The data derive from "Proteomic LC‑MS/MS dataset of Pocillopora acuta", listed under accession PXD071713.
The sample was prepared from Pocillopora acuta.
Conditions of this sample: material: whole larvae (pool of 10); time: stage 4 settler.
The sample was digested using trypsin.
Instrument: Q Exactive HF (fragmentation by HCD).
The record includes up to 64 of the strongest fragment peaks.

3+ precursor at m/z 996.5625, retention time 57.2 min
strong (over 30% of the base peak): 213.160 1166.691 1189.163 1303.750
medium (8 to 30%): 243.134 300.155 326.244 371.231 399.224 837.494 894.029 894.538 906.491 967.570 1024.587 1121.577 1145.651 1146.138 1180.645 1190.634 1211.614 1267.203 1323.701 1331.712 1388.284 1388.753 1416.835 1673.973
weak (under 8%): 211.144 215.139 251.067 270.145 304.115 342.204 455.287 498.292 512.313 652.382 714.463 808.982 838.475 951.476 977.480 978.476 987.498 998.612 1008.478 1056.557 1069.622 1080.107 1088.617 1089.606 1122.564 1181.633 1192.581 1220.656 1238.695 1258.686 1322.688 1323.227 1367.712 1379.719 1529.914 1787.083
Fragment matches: 213.160 -> b2; 215.139 -> int LE-CO; 243.134 -> int LE; 300.155 -> int LEG; 326.244 -> b3; 342.204 -> int VLE; 371.231 -> int LGSI; 399.224 -> int VLEG; 455.287 -> b4; 512.313 -> b5; 652.382 -> y12^2; 714.463 -> y6; 808.982 -> y15^2; 837.494 -> y16^2; 894.029 -> y17^2; 894.538 -> y17^2 isotope; 967.570 -> y18^2; 998.612 -> y9; 1024.587 -> y19^2; 1069.622 -> y10; 1080.107 -> y20-NH3^2; 1088.617 -> y20^2; 1145.651 -> y21^2; 1166.691 -> y11; 1180.645 -> y22-NH3^2; 1189.163 -> y22^2; 1238.695 -> y23^2; 1258.686 -> y24-NH3^2; 1267.203 -> y24^2; 1303.750 -> y12; 1322.688 -> y25-H2O^2; 1323.227 -> y25-NH3^2; 1331.712 -> y25^2; 1388.284 -> y26^2; 1416.835 -> y13; 1529.914 -> y14; 1673.973 -> y16; 1787.083 -> y17
Peptide candidates:
1. IVLEGVSNQNFLGSIIHPAGNIAELLLR (0.99)
PTMs: none; Molecular formula: C135H223N37O39; Calculated mass: 2986.6604 Da; Precursor mass error: +1.8 ppm; Matched intensity: 75%; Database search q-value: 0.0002; Measured neutral mass: 2986.666 Da